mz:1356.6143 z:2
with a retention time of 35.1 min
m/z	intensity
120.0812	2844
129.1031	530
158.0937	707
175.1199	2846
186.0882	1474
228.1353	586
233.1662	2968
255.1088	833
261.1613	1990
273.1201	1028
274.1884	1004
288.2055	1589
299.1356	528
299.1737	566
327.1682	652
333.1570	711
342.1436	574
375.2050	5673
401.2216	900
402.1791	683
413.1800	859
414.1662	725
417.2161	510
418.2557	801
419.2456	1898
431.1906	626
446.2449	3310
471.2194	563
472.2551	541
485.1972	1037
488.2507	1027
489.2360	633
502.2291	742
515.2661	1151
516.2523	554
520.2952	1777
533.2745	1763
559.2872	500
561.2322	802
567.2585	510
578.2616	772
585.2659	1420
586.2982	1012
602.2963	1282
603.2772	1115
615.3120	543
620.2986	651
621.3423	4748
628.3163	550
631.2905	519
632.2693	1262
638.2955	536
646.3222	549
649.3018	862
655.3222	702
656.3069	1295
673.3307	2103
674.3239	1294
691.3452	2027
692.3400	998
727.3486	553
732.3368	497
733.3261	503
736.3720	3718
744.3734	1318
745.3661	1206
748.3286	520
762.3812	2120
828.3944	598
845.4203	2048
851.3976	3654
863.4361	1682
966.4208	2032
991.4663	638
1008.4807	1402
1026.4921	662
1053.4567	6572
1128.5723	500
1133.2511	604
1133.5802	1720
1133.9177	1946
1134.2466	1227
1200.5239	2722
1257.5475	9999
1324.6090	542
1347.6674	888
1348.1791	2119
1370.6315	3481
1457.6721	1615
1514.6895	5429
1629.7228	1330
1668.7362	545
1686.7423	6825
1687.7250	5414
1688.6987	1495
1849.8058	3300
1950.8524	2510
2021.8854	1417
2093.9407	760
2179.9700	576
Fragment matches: {"120.0812": "imm(F)", "158.0937": "y1-NH3", "175.1199": "y1", "186.0882": "internal NA", "228.1353": "internal IN", "233.1662": "a2", "255.1088": "internal NAS-H2O", "261.1613": "b2", "273.1201": "internal NAS", "288.2055": "y2", "299.1737": "internal INA", "375.2050": "b3", "419.2456": "y3", "446.2449": "b4", "515.2661": "b5-H2O", "516.2523": "b5-NH3", "520.2952": "y4", "533.2745": "b5", "602.2963": "b6-H2O", "603.2772": "b6-NH3", "621.3423": "y5", "673.3307": "b7-H2O", "674.3239": "b7-NH3", "691.3452": "b7", "736.3720": "y6", "744.3734": "b8-H2O", "762.3812": "b8", "845.4203": "b9-H2O", "851.3976": "y7", "863.4361": "b9", "966.4208": "y8", "1008.4807": "b10-H2O", "1026.4921": "b10", "1053.4567": "y9", "1200.5239": "y10", "1257.5475": "y11", "1370.6315": "y12", "1457.6721": "y13", "1514.6895": "y14", "1629.7228": "y15", "1668.7362": "y16-H2O", "1686.7423": "y16", "1849.8058": "y17", "1950.8524": "y18", "2021.8854": "y19", "2179.9700": "y21"}
Best match: FINASSAATYGDGSLGFSDDDTTMLR (almost certain)
Theoretical neutral mass: 2711.2021 Da | Mass error: +4.4 ppm | Matched intensity: 69% | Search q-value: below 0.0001 | From protein: ADP-L-glycero-D-manno-heptose-6-epimerase (hldD, Q72ET7) | Observed mass: 2711.214 Da

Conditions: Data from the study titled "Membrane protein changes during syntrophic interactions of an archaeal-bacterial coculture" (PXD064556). The study's record names Nitratidesulfovibrio vulgaris str. Hildenborough and Methanococcus maripaludis S2. The proteins were cleaved with trypsin. Instrument: Orbitrap Exploris 480; fragmentation: HCD.